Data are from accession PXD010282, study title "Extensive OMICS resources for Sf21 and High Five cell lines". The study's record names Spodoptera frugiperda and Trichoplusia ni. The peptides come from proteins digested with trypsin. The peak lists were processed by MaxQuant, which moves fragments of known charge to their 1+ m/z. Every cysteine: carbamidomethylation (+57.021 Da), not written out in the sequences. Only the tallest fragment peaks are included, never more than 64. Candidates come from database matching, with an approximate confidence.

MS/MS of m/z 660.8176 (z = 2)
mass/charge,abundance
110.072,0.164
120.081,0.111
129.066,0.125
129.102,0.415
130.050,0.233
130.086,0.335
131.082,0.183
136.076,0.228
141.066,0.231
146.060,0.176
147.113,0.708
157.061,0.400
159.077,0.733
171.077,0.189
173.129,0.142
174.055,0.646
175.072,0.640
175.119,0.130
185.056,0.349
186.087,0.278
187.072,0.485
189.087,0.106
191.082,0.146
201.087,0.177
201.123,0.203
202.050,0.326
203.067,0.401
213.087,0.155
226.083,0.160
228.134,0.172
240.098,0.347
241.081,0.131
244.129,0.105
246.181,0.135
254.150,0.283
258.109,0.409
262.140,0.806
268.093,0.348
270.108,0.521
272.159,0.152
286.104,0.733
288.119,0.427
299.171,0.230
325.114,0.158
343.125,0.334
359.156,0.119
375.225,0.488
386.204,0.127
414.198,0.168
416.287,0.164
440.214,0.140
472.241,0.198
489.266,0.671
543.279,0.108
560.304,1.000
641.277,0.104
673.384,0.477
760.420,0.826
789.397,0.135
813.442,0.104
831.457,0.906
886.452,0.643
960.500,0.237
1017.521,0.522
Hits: {"DSTGEASIANLDK": "99%"}
Chemical formula: C53H89N15O24
Precursor error: +0.1 ppm
Explained intensity: 76%
Bond coverage: 11 of 12
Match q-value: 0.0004
Protein: Succinate dehydrogenase [ubiquinone] flavoprotein subunit, mitochondrial (LOC118271964, A0A9R0D881)
Species: Spodoptera frugiperda
Order taken from the database: D1-S2
What each peak is:
129.10,y1-H2O
130.09,y1-NH3
131.08,int. TG-CO
141.07,int. TG-H2O
147.11,y1
159.08,int. TG
171.08,int. ST-H2O
173.13,int. SI-CO
175.07,a2
185.06,b2-H2O
186.09,int. AN
187.07,int. GE
189.09,int. ST
201.09,int. EA
201.12,int. SI
203.07,b2
228.13,int. NL
240.10,int. GEA-H2O
244.13,y2-H2O
254.15,int. ASI-H2O
258.11,int. GEA
262.14,y2
270.11,int. TGE-H2O
272.16,int. ASI
286.10,b3-H2O
288.12,int. TGE
299.17,int. IAN
343.13,b4-H2O
359.16,int. TGEA
375.23,y3
386.20,int. SIAN
414.20,int. ANLD
472.24,y4-NH3
489.27,y4
543.28,y5-NH3
560.30,y5
673.38,y6
760.42,y7
813.44,y8-H2O
831.46,y8
960.50,y9
1017.52,y10